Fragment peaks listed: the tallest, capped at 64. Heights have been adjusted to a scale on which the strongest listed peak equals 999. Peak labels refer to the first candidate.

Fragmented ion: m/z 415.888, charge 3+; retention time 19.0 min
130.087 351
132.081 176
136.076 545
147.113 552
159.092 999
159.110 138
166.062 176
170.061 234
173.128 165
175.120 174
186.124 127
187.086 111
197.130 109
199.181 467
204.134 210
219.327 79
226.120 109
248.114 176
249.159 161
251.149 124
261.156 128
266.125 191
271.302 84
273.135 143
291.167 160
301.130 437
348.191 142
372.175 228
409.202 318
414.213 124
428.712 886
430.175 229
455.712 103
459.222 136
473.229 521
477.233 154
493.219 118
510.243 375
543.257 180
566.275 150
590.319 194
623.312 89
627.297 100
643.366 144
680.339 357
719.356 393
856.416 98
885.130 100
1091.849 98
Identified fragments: y1-NH3 (130.087), Imm-Y (136.076), y1 (147.113), a2 (199.181), y2 (261.156), y3 (348.191), int. EIE (372.175), int. IYH (414.213), y7²⁺ (428.712), int. YHE (430.175), y4-H2O (459.222), y4 (477.233), y8²⁺ (510.243), int. IYHE (543.257), y5 (590.319), y6 (719.356), y7 (856.416)
Hits:
* LIYHEIESNK - 99%
PTMs: none
Elemental formula: C56H88N14O18
Calculated monoisotopic mass: 1244.6401 Da
Residues whose order the peaks leave open: none

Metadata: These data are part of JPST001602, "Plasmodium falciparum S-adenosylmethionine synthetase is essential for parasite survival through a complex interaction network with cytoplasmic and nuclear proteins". Conditions of this sample: organism: Plasmodium falciparum; strain: NF54; extract: streptavidin pull-down of biotinylated proteins; method: nanoLC-MS/MS Orbitrap Exploris 480 DDA positive mode. Proteolysis: trypsin. Fragmentation method: HCD.